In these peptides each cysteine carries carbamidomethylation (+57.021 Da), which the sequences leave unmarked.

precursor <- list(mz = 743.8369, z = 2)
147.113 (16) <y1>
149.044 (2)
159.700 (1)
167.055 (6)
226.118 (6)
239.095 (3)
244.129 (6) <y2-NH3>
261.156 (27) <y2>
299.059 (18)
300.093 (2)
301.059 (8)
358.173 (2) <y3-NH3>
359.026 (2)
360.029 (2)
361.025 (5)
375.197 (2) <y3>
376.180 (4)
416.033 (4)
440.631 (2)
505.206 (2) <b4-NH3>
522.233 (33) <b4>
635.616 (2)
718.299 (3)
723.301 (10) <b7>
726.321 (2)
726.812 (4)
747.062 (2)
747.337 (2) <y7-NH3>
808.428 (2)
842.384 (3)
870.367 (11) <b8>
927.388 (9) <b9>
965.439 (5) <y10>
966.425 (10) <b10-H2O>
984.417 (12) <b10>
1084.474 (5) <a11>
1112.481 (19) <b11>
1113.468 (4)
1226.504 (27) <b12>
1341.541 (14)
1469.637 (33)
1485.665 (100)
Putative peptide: RSYDGGSFGGQNNK
Est. probability: 99%
Also possible: none close
Mods: none | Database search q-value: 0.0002 | Precursor neutral mass: 1485.659 Da | Residues whose order the peaks leave open: R1-D4, G5-S7

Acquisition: Material from Caenorhabditis elegans was analysed. RNA pulldown study to find proteins that read 5-methylcytosine (m5C) and its oxidised derivatives (hm5C, hm5Cm, f5C) in C. elegans. Biotinylated RNA baits carrying modified cytosines in single-strand, double-strand and loop contexts were incubated with whole-worm lysates from gravid adults, with beads-only and unmodified-C baits as controls, in biological triplicate. Peptides were generated by digestion with trypsin. The instrument in this experiment was Q Exactive. Fragments with a clear isotope pattern were recalculated as singly charged ions.